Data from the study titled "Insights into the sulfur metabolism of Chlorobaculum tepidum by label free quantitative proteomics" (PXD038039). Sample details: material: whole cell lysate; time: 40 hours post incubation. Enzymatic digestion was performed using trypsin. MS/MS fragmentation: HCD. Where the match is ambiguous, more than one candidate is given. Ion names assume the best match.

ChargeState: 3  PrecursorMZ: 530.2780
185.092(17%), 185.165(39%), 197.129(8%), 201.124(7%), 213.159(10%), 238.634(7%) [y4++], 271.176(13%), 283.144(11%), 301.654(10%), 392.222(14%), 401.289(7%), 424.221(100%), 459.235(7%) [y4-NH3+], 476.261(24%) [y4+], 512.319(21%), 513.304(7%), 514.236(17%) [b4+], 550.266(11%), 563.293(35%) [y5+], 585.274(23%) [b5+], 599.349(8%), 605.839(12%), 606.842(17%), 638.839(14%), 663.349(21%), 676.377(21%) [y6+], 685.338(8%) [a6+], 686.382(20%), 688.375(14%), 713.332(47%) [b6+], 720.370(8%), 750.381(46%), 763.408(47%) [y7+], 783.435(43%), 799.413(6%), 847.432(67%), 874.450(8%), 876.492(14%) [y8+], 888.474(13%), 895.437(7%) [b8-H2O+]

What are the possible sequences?
QRNDAQISLSPGFR [firm]